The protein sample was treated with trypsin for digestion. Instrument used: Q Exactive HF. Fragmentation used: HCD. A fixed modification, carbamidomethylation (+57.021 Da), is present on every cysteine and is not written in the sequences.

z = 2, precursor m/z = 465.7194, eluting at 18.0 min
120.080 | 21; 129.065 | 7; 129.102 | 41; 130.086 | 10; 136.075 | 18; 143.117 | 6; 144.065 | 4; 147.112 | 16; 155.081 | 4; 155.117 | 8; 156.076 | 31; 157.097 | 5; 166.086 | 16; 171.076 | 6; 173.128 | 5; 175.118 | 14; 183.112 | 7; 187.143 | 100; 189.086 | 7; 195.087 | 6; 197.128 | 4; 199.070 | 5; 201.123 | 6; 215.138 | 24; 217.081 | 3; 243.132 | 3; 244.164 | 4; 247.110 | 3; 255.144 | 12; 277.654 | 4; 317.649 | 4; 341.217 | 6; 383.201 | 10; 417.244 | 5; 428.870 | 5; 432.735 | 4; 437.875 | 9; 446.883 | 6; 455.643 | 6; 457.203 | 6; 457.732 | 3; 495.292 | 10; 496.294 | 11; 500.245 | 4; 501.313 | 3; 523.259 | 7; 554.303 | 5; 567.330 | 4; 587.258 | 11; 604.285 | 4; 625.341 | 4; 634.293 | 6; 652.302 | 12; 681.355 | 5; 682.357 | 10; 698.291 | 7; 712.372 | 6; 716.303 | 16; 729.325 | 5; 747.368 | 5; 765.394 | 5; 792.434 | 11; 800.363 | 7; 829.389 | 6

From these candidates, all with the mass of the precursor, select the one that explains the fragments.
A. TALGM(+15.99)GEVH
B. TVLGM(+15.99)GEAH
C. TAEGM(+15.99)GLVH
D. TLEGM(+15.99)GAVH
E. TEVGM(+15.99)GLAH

The peptide is TLEGM(+15.99)GAVH (D). In terms of matched b and y ions, the counts are 3 for A, 3 for B, 3 for C, 7 for D and 2 for E.

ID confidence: almost certain, 99%
Matched peaks:
- 156.076: y1
- 255.144: y2
- 383.201: y4
- 587.258: y6
- 716.303: y7
- 829.389: y8
- 215.138: b2
- 523.259: y6-CH4SO
- 652.302: y7-CH4SO
- 698.291: y7-H2O
- 197.128: b2-H2O
- 187.143: a2
- 457.203: parent-NH3²⁺